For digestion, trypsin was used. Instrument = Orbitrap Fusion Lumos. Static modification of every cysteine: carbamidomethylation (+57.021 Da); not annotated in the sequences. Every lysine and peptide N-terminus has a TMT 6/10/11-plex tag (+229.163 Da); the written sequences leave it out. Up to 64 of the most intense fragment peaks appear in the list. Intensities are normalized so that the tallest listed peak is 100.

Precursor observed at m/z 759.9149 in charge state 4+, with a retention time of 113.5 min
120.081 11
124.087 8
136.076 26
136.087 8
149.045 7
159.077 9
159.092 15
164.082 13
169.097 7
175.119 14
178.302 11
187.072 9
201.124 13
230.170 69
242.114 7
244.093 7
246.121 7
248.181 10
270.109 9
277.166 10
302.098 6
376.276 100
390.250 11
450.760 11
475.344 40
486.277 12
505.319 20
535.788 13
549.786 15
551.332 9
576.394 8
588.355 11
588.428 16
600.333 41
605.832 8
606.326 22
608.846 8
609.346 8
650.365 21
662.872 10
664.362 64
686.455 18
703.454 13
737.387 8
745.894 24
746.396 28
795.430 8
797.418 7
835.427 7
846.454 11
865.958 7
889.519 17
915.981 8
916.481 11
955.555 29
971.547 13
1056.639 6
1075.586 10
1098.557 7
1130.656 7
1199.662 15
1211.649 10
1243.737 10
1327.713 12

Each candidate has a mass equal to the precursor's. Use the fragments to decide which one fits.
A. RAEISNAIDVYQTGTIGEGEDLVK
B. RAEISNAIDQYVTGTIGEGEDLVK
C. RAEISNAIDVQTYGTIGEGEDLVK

The peptide is RAEISNAIDQYVTGTIGEGEDLVK (B).

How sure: secure
Annotated peaks: 136.076 = imm(Y), 159.077 = internal TG, 187.072 = internal GE, 201.124 = internal IS, 230.170 = intact tag, 244.093 = internal DQ, 302.098 = internal GED, 376.276 = y1, 450.760 = b6++, 475.344 = y2, 486.277 = b7++, 588.428 = y3, 600.333 = b9++, 664.362 = b10++, 703.454 = y4, 737.387 = b11-NH3++, 745.894 = b11++, 746.396 = b11++ isotope, 795.430 = b12++, 846.454 = y14-H2O++, 865.958 = b14-NH3++, 889.519 = y6, 915.981 = b15-H2O++, 916.481 = b15-NH3++, 971.547 = b7, 1075.586 = y8, 1199.662 = b9, 1327.713 = b10
Likely interfering peptide: ERPEDLELLPGDLLVVSR, charge 3, m/z 760.43; its peaks: 175.119 = y1, 686.455 = y6, 955.555 = y9, 1098.557 = b7, 1211.649 = b8